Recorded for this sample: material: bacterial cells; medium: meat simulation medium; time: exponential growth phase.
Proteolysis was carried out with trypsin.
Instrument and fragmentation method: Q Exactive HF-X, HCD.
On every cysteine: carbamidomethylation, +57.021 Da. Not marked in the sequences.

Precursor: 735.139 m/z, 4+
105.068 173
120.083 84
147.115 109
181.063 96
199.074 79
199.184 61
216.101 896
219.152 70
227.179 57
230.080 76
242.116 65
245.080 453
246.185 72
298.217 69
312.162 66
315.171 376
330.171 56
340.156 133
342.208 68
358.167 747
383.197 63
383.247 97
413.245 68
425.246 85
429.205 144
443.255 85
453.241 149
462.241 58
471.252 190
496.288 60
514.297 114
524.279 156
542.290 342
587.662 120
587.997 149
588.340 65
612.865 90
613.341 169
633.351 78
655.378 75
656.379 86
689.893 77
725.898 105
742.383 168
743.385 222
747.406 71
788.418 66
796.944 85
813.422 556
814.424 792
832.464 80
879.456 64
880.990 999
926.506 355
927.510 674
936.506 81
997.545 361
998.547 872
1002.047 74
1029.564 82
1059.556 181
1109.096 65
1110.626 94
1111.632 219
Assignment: SQVFSTAVDNQPAVDIHVLQGERPMAK
Est. probability: 99%
Mods: none
Chemical formula: C127H205N37O41S
Theoretical neutral mass: 2936.4814 Da
Cleavages seen: 15 of 26
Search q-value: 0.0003
Protein match: Chaperone protein DnaK (dnaK, A0A1D2KP24)
Protein positions: 393-419
Neutral mass: 2936.527 Da
Ion assignments:
105.068 173 n/a
120.083 84 immonium F
147.115 109 y1
181.063 96 n/a
199.074 79 b2-NH3
199.184 61 n/a
216.101 896 b2
219.152 70 n/a
227.179 57 n/a
230.080 76 n/a
242.116 65 n/a
245.080 453 n/a
246.185 72 n/a
298.217 69 n/a
312.162 66 n/a
315.171 376 b3
330.171 56 n/a
340.156 133 n/a
342.208 68 n/a
358.167 747 n/a
383.197 63 internal PAVD
383.247 97 n/a
413.245 68 n/a
425.246 85 n/a
429.205 144 n/a
443.255 85 n/a
453.241 149 n/a
462.241 58 b4
471.252 190 n/a
496.288 60 n/a
514.297 114 n/a
524.279 156 n/a
542.290 342 n/a
587.662 120 y16+++
587.997 149 y16+++ iso1
588.340 65 n/a
612.865 90 n/a
613.341 169 n/a
633.351 78 y11++
655.378 75 n/a
656.379 86 n/a
689.893 77 y12++
725.898 105 n/a
742.383 168 n/a
743.385 222 n/a
747.406 71 y13++
788.418 66 y7
796.944 85 y14++
813.422 556 n/a
814.424 792 n/a
832.464 80 y15++
879.456 64 n/a
880.990 999 y16++
926.506 355 n/a
927.510 674 n/a
936.506 81 y17-NH3++
997.545 361 n/a
998.547 872 n/a
1002.047 74 y18++
1029.564 82 y9
1059.556 181 y19++
1109.096 65 y20++
1110.626 94 y10-H2O
1111.632 219 n/a
Apparently also in the isolation window: EDLLAIAETEHVK/2 at m/z 734.40, with 245.080 is b2; 246.185 is y2; 358.167 is b3; 383.247 is y3; 471.252 is b4; 542.290 is b5; 613.341 is y5; 655.378 is b6; 742.383 is y6; 813.422 is y7; 926.506 is y8; 997.545 is y9